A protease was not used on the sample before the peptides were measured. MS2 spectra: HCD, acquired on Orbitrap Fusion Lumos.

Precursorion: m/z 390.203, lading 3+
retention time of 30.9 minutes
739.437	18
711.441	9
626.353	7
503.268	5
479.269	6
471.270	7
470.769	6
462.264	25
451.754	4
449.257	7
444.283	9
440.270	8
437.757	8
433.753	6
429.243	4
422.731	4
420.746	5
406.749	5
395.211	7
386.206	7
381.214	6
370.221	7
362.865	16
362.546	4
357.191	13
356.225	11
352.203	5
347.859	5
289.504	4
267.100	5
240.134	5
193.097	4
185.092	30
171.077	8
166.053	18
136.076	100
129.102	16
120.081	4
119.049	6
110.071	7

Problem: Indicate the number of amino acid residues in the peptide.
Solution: 9 residues in total.

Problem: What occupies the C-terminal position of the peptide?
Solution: The residue is methionine (M).

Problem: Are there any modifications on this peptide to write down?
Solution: Yes, oxidation on M9.

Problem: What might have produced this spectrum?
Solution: YGHRKFITM[+15.9949], probability 99%

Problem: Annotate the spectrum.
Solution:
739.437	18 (none)
711.441	9 (none)
626.353	7 (none)
503.268	5 (y8++)
479.269	6 (none)
471.270	7 (y8-CH4SO++)
470.769	6 (none)
462.264	25 (none)
451.754	4 (b7++)
449.257	7 (none)
444.283	9 (none)
440.270	8 (none)
437.757	8 (none)
433.753	6 (none)
429.243	4 (none)
422.731	4 (none)
420.746	5 (none)
406.749	5 (none)
395.211	7 (b6++)
386.206	7 (b6-H2O++)
381.214	6 (none)
370.221	7 (none)
362.865	16 (none)
362.546	4 (none)
357.191	13 (none)
356.225	11 (none)
352.203	5 (none)
347.859	5 (none)
289.504	4 (none)
267.100	5 (y2)
240.134	5 (none)
193.097	4 (a2)
185.092	30 (none)
171.077	8 (none)
166.053	18 (y1)
136.076	100 (Imm-Y)
129.102	16 (none)
120.081	4 (Imm-F)
119.049	6 (none)
110.071	7 (Imm-H)

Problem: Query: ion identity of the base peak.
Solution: m/z 136.076 is Imm-Y: the immonium ion of tyrosine.